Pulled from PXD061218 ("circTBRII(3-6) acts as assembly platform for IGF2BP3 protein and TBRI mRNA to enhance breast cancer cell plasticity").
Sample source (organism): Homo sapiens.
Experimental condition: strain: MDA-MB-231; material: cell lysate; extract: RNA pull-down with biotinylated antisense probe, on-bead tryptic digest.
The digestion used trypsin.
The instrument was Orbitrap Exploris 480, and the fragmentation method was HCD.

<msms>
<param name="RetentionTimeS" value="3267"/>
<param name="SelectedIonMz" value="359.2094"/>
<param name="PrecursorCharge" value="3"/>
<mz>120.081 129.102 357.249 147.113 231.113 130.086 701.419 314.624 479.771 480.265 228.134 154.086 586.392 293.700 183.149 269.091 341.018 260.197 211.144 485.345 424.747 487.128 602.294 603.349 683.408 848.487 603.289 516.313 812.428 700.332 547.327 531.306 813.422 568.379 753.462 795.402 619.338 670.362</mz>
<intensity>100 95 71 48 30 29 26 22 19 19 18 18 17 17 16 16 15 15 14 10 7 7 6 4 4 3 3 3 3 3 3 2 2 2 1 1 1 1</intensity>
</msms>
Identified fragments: 147.113 (y1 +K), 260.197 (y2 +L), 357.249 (y3 +P), 485.345 (y4 +K), 586.392 (y5 +T), 293.700 (y5++), 701.419 (y6 +D), 848.487 (y7 +F), 424.747 (y7++), 228.134 (b2 +VQ), 129.102 (y1-H2O), 130.086 (y1-NH3), 568.379 (y5-H2O), 683.408 (y6-H2O), 479.771 (y8-H2O++), 480.265 (y8-NH3++), 183.149 (int. PL-CO), 211.144 (int. PL), 120.081 (imm F)
Top candidate: VQFDTKPLK (confidence 0.99)
Elemental formula: C50H82N12O14
Precursor error: -0.9 ppm
Intensity explained: 79%
Cleavages seen: 7 of 8
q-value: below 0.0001
Protein: NFX1-type zinc finger-containing protein 1 (ZNFX1, Q9P2E3)
Location: 430-438
Organism: Homo sapiens